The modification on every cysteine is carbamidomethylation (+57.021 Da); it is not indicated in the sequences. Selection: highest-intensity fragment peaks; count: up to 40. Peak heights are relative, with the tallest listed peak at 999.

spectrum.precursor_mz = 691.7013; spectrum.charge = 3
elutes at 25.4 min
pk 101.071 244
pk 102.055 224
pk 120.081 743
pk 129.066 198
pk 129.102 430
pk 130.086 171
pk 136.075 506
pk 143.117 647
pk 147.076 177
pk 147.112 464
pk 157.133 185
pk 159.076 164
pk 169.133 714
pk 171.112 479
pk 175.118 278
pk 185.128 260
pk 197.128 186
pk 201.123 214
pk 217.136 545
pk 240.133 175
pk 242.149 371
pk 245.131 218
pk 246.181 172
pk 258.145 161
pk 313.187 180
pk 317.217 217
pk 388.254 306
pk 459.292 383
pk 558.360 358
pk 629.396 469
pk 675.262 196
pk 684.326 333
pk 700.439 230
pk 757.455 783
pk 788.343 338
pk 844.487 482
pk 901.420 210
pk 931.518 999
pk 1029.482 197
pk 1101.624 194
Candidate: LMDEEGILAGISSGAAVAAAVK
Conf.: confident
Competing matches: nothing close
Modifications: none
Molecular formula: C89H153N23O31S
Calculated mass: 2072.0824 Da
Mass error: -0.1 ppm
Intensity explained: 76%
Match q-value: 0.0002
Observed mass: 2072.082 Da
Assignments: 101.07 (int(AG-CO)); 102.06 (imm E); 129.07 (int(AG)); 129.10 (y1-H2O); 130.09 (y1-NH3); 143.12 (int(GI-CO)); 147.11 (y1); 157.13 (int(LA-CO)); 171.11 (int(GI)); 185.13 (int(LA)); 201.12 (int(IS)); 217.14 (a2); 240.13 (int(GIS-H2O)); 242.15 (int(LAG)); 245.13 (b2); 246.18 (y2); 258.15 (int(GIS)); 313.19 (int(AAVA)); 317.22 (y3); 388.25 (y4); 459.29 (y5); 558.36 (y6); 629.40 (y7); 675.26 (b6); 700.44 (y8); 757.46 (y9); 788.34 (b7); 844.49 (y10); 931.52 (y11); 1029.48 (b10); 1101.62 (y13)

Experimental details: Digestion: trypsin. Acquisition details: instrument Q Exactive HF, fragmentation HCD.